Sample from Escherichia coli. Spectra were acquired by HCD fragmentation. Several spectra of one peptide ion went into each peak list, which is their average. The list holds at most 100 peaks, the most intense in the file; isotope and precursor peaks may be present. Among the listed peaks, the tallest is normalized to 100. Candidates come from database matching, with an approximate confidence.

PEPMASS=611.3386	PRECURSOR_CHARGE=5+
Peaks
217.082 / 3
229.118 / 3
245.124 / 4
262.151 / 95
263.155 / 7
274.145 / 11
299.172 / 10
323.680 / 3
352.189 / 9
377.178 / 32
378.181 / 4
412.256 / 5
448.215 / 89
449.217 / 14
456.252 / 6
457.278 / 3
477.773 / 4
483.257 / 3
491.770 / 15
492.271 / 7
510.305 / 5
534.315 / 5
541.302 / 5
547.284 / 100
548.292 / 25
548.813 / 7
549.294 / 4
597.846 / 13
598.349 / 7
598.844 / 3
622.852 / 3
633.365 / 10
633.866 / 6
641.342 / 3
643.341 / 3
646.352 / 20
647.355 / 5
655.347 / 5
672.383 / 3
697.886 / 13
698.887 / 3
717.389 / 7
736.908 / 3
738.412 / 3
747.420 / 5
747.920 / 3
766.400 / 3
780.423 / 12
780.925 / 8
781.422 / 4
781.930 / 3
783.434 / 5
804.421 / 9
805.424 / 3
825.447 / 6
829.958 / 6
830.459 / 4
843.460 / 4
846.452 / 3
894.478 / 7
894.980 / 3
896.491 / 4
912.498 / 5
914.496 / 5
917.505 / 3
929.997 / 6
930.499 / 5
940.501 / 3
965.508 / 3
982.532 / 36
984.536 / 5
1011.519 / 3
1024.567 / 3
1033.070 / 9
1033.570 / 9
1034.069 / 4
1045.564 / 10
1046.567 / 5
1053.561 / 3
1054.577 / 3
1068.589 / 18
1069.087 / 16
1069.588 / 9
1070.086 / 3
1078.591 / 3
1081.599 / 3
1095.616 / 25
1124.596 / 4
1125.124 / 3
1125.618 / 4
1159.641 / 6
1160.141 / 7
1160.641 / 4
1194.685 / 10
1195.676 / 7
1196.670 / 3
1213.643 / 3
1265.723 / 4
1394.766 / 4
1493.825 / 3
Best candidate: ALNLQDKQAIVAEVSEVAKGALSAVVADSR (almost certain)
Modifications: none; Elemental formula: C131H226N38O45; Monoisotopic mass: 3051.6564 Da; Intensity explained: 89%; Backbone bonds with an ion: 24 of 29; Species: Escherichia coli; Residues the ladder does not order: A1-N3, Q5-D6, A18-K19, S29-R30
Explained peaks:
y2: 262.151
y3: 377.178
y4: 448.215
y5: 547.284
y5^2+: 274.145
y6: 646.352
y6^2+: 323.680
y7: 717.389
y8: 804.421
y9: 917.505
y11: 1045.564
y13^2+: 622.852
y14^2+: 672.383
y15^2+: 736.908
y16^2+: 780.423
y17^2+: 829.958
y18^2+: 894.478
y19^2+: 929.997
b3: 299.172
b4: 412.256
b6: 655.347
b7: 783.434
b8^2+: 456.252
b9: 982.532
b9^2+: 491.770
b10: 1095.616
b11: 1194.685
b11^2+: 597.846
b12: 1265.723
b12^2+: 633.365
b13: 1394.766
b13^2+: 697.886
b14: 1493.825
b14^2+: 747.420
b20^2+: 1033.070
b21^2+: 1068.589
b22^2+: 1125.124
y2-NH3: 245.124
b9-NH3: 965.508
b9-NH3^2+: 483.257
b10-NH3: 1078.591
b14-H2O^2+: 738.412
b16-H2O^2+: 846.452
b23-H2O^2+: 1159.641
int. SE: 217.082
int. EV: 229.118
y2 M+1: 263.155
y3 M+1: 378.181
y4 M+1: 449.217
b9^2+ M+1: 492.271
y5 M+1: 548.292
y5 M+2: 549.294
b11^2+ M+1: 598.349
b11^2+ M+2: 598.844
b12^2+ M+1: 633.866
y6 M+1: 647.355
b14^2+ M+1: 747.920
y16^2+ M+1: 780.925
y16^2+ M+2: 781.422
y16^2+ M+3: 781.930
y8 M+1: 805.424
y17^2+ M+1: 830.459
y18^2+ M+1: 894.980
y19^2+ M+1: 930.499
b20^2+ M+1: 1033.570
b20^2+ M+2: 1034.069
y11 M+1: 1046.567
b21^2+ M+1: 1069.087
b21^2+ M+2: 1069.588
b21^2+ M+3: 1070.086
b22^2+ M+1: 1125.618
b23-H2O^2+ M+1: 1160.141
b23-H2O^2+ M+2: 1160.641
b11 M+1: 1195.676
b11 M+2: 1196.670